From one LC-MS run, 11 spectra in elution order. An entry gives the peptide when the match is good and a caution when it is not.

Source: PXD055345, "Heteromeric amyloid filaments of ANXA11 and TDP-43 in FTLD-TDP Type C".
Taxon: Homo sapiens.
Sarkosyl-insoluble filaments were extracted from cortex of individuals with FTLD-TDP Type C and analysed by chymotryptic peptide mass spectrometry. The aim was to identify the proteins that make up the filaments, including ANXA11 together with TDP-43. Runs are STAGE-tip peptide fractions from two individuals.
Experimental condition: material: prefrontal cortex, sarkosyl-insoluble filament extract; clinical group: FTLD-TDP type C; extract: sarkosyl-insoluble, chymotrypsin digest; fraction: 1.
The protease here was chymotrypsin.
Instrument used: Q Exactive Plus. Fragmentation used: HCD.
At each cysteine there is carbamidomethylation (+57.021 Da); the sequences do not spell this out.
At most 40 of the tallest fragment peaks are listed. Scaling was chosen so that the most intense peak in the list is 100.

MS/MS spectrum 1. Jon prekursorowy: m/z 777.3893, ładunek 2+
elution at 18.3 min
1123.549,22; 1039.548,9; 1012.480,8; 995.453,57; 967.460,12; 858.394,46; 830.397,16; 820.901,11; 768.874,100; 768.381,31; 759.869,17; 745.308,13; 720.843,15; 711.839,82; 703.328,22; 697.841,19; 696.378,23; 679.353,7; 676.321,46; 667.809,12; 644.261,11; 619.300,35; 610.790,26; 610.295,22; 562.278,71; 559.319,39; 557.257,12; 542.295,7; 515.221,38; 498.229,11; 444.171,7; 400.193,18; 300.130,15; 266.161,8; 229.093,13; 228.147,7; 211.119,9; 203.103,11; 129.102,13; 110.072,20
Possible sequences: {"ARGDDETLHKNNAL": "near certain"}
Fragment matches: 768.874 [precursor-NH3^2]; 711.839 [b13^2]; 562.278 [b10^2]; 995.453 [b9]; 676.321 [b12^2]; 858.394 [b8]; 559.319 [y5]; 515.221 [b5]; 619.300 [b11^2]; 768.381 [precursor-H2O^2]; 610.790 [b11-NH3^2]; 696.378 [y6]; 703.328 [b13-NH3^2]; 1123.549 [b10]; 610.295 [b11-H2O^2]; 110.072 [imm(H)]; 400.193 [b4]; 830.397 [a8]; 300.130 [int NNA]; 745.308 [b7]; 229.093 [int NN]; 967.460 [a9]; 667.809 [b12-NH3^2]; 498.229 [b9^2]; 644.261 [b6]; 1039.548 [y9]; 211.119 [b2-NH3]; 266.161 [int HK]; 542.295 [y5-NH3]; 679.353 [y6-NH3]; 228.147 [b2]

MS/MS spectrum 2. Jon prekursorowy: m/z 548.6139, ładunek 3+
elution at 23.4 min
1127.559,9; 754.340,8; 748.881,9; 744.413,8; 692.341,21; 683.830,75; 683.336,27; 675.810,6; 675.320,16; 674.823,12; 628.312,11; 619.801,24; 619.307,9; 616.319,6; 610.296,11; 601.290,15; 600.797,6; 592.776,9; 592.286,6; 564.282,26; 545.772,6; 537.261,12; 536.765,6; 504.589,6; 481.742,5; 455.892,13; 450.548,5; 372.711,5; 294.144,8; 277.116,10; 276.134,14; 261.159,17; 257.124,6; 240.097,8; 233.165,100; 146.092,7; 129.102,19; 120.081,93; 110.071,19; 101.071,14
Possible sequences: {"FIQQGGGPDKKGHQF": "near certain"}
Fragment matches: 233.165 [a2]; 120.081 [imm(F)]; 683.830 [y13-NH3^2]; 683.336 [y13-H2O^2]; 564.282 [y11^2]; 619.801 [y12-NH3^2]; 692.341 [y13^2]; 110.071 [imm(H)]; 261.159 [b2]; 276.134 [y2-H2O]; 101.071 [imm(Q)]; 628.312 [y12^2]; 277.116 [y2-NH3]; 748.881 [y14^2]; 1127.559 [y11]; 619.307 [y12-H2O^2]; 744.413 [y6]; 294.144 [y2]; 616.319 [y5]; 257.124 [int QQ]; 372.711 [y6^2]

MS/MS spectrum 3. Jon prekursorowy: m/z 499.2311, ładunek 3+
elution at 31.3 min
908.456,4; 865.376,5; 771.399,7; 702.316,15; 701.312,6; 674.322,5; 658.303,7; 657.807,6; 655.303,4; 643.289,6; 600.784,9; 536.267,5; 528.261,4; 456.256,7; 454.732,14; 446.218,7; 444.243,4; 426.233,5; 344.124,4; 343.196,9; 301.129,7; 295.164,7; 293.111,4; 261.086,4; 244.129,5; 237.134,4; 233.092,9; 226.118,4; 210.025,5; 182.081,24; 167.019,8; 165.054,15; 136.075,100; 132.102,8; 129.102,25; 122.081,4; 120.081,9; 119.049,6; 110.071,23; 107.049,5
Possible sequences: {"KDVTNNVHYENY": "near certain"}
Fragment matches: 136.075 [imm(Y)]; 182.081 [y1]; 110.071 [imm(H)]; 454.732 [b8^2]; 600.784 [b10^2]; 343.196 [b3]; 301.129 [int HY]; 658.303 [b11^2 isotope]; 771.399 [b7]; 446.218 [b8-NH3^2]; 657.807 [b11^2]; 244.129 [b2]; 536.267 [b9^2]; 426.233 [b4-H2O]; 226.118 [b2-H2O]; 444.243 [b4]; 908.456 [b8]; 237.134 [int VH]; 293.111 [int YE]; 655.303 [b6-NH3]

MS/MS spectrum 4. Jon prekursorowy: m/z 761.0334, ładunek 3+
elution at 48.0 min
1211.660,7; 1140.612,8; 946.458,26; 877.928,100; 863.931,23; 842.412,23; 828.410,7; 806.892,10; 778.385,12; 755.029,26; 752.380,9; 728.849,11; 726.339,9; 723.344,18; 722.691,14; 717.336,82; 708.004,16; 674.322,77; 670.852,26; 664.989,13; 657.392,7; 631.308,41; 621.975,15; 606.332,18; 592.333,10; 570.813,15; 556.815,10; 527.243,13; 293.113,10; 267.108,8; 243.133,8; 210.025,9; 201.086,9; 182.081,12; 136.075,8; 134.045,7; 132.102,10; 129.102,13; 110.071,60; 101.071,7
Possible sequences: {"DNARQSAERNSNLVGAAHEEL": "very likely"}
Fragment matches: 877.928 [b17^2]; 110.071 [imm(H)]; 946.458 [b18^2]; 755.029 [precursor-H2O^3]; 842.412 [b16^2]; 722.691 [y20^3]; 527.243 [y4]; 778.385 [b14^2]; 728.849 [b13^2]; 806.892 [b15^2]; 132.102 [y1]; 726.339 [y7]; 243.133 [y2-H2O]; 101.071 [imm(Q)]

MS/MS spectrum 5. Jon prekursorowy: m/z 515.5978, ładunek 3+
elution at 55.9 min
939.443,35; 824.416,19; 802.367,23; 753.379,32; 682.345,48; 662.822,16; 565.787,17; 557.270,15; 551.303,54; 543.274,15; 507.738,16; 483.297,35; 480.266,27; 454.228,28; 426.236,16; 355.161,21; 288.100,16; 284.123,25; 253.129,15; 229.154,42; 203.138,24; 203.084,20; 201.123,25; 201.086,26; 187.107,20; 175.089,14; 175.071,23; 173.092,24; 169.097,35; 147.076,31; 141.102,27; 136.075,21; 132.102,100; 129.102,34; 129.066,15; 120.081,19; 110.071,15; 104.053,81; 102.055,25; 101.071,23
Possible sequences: {"APADVTSEKDVQTAL": "near certain"}
Fragment matches: 132.102 [y1]; 169.097 [b2]; 454.228 [b5]; 141.102 [a2]; 284.123 [int PAD]; 102.055 [imm(E)]; 203.138 [y2]; 101.071 [imm(Q)]; 355.161 [b4]; 426.236 [a5]; 507.738 [b10^2]; 662.822 [b13-H2O^2]; 557.270 [b11^2]

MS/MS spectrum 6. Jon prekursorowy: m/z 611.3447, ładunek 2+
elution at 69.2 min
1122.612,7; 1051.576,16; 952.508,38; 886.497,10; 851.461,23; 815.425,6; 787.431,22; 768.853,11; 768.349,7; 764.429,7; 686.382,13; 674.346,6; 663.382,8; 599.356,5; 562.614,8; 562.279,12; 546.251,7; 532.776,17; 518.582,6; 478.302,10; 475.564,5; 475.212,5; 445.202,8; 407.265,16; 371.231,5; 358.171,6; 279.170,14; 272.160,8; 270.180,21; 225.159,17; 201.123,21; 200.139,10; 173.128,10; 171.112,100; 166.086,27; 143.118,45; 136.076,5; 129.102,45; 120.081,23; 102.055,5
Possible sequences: {"VAVTSTNAAKIF": "near certain"}
Fragment matches: 171.112 [b2]; 143.118 [a2]; 952.508 [y9]; 166.086 [y1]; 851.461 [y8]; 120.081 [imm(F)]; 787.431 [a9]; 270.180 [b3]; 201.123 [int VT]; 1051.576 [y10]; 407.265 [y3]; 279.170 [y2]; 173.128 [int VT-CO]; 478.302 [y4]; 200.139 [int AK]; 272.160 [int AVT]; 663.382 [y6]; 1122.612 [y11]; 764.429 [y7]; 815.425 [b9]; 358.171 [int TNAA]; 371.231 [b4]

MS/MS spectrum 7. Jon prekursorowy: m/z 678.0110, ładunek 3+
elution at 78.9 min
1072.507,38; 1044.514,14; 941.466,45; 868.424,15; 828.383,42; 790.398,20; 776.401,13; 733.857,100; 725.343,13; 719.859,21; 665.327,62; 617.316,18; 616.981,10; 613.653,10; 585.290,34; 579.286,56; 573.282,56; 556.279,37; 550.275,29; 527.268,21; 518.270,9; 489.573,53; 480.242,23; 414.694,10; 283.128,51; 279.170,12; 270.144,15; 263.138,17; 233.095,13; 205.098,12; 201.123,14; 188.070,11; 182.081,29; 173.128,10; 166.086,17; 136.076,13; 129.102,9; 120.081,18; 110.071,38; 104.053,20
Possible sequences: {"GRDLQSSDRLSNHISSLF": "very likely"}
Fragment matches: 733.857 [b13^2]; 665.327 [b12^2]; 110.071 [imm(H)]; 556.279 [b10-NH3^2]; 790.398 [b14^2]; 120.081 [imm(F)]; 166.086 [y1]; 868.424 [b16-H2O^2]; 725.343 [b13-NH3^2]; 279.170 [y2]

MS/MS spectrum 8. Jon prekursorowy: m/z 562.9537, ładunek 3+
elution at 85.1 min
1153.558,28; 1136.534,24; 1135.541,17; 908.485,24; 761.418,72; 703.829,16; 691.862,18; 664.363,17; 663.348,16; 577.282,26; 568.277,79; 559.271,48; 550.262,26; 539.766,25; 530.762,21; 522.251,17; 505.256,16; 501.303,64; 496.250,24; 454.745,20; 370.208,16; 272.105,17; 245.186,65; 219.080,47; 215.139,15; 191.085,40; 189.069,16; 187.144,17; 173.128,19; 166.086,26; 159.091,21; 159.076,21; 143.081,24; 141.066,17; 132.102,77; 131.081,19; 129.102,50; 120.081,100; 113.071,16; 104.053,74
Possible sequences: {"QLTHSLGGGTGSGMGTLL": "toss-up"}
Fragment matches: 568.277 [b13-H2O^2]; 132.102 [y1]; 104.053 [imm(M)]; 245.186 [y2]; 1153.558 [b13]; 577.282 [b13^2]; 550.262 [b5-NH3]; 539.766 [b12-H2O^2]; 496.250 [b11-H2O^2]; 1136.534 [b13-NH3]; 1135.541 [b13-H2O]; 663.348 [b6-NH3]; 505.256 [b11^2]

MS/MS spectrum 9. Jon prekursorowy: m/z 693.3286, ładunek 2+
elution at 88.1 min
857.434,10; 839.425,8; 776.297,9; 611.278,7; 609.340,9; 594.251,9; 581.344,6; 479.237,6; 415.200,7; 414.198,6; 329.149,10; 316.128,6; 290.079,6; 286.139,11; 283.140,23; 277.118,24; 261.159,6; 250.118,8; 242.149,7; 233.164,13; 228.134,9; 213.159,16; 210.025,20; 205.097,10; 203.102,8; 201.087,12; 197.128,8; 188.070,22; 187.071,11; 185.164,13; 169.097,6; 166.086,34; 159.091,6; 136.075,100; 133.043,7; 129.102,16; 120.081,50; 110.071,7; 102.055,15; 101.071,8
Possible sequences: {"QLVNATTEYAEF": "very likely"}
Fragment matches: 136.075 [imm(Y)]; 120.081 [imm(F)]; 166.086 [y1]; 277.118 [y2-H2O]; 213.159 [int LV]; 102.055 [imm(E)]; 185.164 [int LV-CO]; 201.087 [int AE]; 857.434 [b8]; 609.340 [b6-H2O]; 203.102 [int TT]; 101.071 [a1]; 839.425 [b8-H2O]; 242.149 [b2]

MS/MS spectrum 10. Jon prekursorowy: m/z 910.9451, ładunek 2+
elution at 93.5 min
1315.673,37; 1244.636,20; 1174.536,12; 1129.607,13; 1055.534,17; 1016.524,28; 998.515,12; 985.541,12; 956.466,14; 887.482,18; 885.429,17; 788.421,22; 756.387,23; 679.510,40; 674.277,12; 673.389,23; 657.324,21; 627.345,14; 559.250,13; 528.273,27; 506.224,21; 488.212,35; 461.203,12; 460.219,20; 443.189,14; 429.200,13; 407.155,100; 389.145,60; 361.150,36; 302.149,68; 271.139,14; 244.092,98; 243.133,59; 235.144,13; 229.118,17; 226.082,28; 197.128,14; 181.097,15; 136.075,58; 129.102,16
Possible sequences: {"ENYVADIEVDGKQVEL": "near certain"}
Fragment matches: 407.155 [b3]; 244.092 [b2]; 389.145 [b3-H2O]; 243.133 [y2-H2O]; 136.075 [imm(Y)]; 1315.673 [y12]; 488.212 [b4-H2O]; 226.082 [b2-H2O]; 1016.524 [y9]; 673.389 [y6]; 788.421 [y7]; 506.224 [b4]; 1244.636 [y11]; 887.482 [y8]; 229.118 [int DI]; 1129.607 [y10]; 559.250 [b5-H2O]; 429.200 [int ADIE]; 674.277 [b6-H2O]; 998.515 [y9-H2O]

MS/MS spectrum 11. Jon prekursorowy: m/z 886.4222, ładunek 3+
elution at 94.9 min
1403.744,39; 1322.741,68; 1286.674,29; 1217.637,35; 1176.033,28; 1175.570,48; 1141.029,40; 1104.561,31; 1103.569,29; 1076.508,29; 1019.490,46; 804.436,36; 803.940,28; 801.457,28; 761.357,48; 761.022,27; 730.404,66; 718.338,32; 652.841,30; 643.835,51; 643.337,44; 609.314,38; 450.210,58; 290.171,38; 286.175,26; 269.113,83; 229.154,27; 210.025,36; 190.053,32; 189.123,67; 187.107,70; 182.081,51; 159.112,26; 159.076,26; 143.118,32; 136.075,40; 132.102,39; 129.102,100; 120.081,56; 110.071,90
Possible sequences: {"[Acetyl]-M[Oxidation]ENAHTKTVEEVLGHFGVNESTGL": "very likely"}
Fragment matches: 110.071 [imm(H)]; 189.123 [y2]; 120.081 [imm(F)]; 1019.490 [b18^2]; 1141.029 [b20^2]; 132.102 [y1]; 290.171 [y3]; 190.053 [b1]; 1076.508 [b19^2]; 1176.033 [b21-NH3^2]